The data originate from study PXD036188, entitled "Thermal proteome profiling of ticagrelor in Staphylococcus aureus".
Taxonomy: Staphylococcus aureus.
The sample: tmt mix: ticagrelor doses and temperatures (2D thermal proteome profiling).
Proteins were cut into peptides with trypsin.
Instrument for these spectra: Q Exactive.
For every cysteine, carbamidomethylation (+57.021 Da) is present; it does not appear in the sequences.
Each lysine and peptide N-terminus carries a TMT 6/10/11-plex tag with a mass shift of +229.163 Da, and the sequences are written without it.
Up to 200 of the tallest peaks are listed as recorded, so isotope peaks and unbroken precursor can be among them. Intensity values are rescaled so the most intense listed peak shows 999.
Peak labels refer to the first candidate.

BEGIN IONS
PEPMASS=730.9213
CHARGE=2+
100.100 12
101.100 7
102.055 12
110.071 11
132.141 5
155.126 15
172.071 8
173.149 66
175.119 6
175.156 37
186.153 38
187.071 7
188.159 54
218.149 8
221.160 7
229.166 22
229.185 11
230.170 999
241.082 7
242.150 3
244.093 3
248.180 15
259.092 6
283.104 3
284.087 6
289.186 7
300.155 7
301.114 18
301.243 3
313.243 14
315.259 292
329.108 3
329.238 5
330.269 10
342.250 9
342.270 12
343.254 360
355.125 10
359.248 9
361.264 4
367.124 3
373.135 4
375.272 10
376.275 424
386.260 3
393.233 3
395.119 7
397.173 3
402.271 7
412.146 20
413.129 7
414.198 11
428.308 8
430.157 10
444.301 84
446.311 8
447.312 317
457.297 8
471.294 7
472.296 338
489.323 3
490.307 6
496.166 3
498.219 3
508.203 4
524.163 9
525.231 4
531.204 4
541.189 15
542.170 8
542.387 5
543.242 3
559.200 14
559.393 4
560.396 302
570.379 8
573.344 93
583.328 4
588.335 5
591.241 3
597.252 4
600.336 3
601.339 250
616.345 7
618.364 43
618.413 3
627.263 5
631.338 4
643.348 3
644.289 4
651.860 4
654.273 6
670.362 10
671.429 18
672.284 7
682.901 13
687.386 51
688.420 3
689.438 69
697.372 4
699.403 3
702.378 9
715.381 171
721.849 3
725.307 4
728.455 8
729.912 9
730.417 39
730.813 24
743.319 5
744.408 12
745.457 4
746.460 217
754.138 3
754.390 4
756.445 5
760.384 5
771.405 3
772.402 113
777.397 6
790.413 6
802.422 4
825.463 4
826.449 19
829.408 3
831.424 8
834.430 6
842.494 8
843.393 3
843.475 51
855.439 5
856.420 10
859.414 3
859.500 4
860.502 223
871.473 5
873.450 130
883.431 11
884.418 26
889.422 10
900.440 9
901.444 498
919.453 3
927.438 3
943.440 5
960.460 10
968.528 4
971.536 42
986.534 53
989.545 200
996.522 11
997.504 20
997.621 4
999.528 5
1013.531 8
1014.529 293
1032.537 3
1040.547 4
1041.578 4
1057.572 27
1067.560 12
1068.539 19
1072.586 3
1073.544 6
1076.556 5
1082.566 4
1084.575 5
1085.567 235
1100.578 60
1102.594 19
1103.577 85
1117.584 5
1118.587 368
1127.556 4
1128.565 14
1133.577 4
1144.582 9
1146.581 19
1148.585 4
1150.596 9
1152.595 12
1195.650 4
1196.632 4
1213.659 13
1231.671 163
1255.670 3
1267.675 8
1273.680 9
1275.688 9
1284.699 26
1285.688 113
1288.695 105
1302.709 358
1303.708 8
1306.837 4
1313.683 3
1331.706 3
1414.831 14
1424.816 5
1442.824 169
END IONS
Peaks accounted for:
376.275	y1
447.312	y2
560.396	y3
689.438	y4
746.460	y5
860.502	y6
989.545	y7
1118.587	y8
343.254	b1
472.296	b2
601.339	b3
715.381	b4
772.402	b5
901.444	b6
1014.529	b7
1085.567	b8
359.248	y1-NH3
542.387	y3-H2O
671.429	y4-H2O
728.455	y5-H2O
842.494	y6-H2O
843.475	y6-NH3
971.536	y7-H2O
1100.578	y8-H2O
583.328	b3-H2O
697.372	b4-H2O
754.390	b5-H2O
883.431	b6-H2O
884.418	b6-NH3
996.522	b7-H2O
997.504	b7-NH3
1067.560	b8-H2O
1068.539	b8-NH3
315.259	a1
444.301	a2
573.344	a3
687.386	a4
744.408	a5
873.450	a6
986.534	a7
1057.572	a8
172.071	internal NG
187.071	internal GE
241.082	internal EE-H2O
244.093	internal EN
259.092	internal EE
283.104	internal ENG-H2O
300.155	internal GEL
301.114	internal ENG
355.125	internal EEN-H2O
373.135	internal EEN
414.198	internal NGEL
430.157	internal EENG
102.055	immonium E
230.170	whole tag
Possible peptides:
- IEENGELAK: almost certain, 99%
Calculated monoisotopic mass: 1459.8288 Da | Error: -0.5 ppm | Backbone bonds with an ion: 8 of 8 | Stretches of unproven order: none